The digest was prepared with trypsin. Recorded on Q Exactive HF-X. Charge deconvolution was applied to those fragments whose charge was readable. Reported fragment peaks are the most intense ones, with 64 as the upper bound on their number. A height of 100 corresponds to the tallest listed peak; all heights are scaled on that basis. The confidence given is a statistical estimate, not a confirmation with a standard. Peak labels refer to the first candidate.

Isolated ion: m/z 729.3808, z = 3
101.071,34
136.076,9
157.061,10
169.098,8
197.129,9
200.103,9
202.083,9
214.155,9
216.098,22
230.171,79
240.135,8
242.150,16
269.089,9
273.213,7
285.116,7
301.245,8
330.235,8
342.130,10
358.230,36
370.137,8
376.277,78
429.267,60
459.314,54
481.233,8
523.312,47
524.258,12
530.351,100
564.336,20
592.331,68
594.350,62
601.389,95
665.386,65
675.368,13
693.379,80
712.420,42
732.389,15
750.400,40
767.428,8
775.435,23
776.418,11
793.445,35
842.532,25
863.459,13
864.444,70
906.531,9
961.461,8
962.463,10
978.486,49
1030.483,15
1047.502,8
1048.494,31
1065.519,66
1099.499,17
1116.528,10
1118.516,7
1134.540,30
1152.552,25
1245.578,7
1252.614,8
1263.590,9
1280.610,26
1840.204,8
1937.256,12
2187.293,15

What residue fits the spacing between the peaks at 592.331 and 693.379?
Delta = 101.048; match: threonine (T) (residue mass 101.048).

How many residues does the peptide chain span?
It has 16 residues.

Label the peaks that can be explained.
imm Q (101.071), imm Y (136.076), int QA (200.103), int NS (202.083), int QI-CO (214.155), int SQ (216.098), whole tag (230.171), int QI (242.150), a1 (330.235), b1 (358.230), y1 (376.277), b2 (429.267), y2-CH4SO (459.314), y2 (523.312), y3-CH4SO (530.351), a3 (564.336), b3 (592.331), y3 (594.350), y4-CH4SO (601.389), y4 (665.386), b4-H2O (675.368), b4 (693.379), b5-H2O (732.389), b5 (750.400), y5-NH3 (776.418), y5 (793.445), y6-CH4SO (842.532), b6 (864.444), y6 (906.531), b7-NH3 (961.461), b7 (978.486), b8-H2O (1047.502), b8-NH3 (1048.494), b8 (1065.519), b9-H2O (1134.540), b9 (1152.552), a10 (1252.614), b10-NH3 (1263.590), b10 (1280.610)

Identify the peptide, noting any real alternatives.
[TMT6plex]-QAYTGNNSSQIQAAM[Oxidation]K[TMT6plex]
Confidence in the match: 99%

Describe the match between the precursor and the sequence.
The calculated m/z equals 729.3807; accordingly, the error equals +0.1 ppm.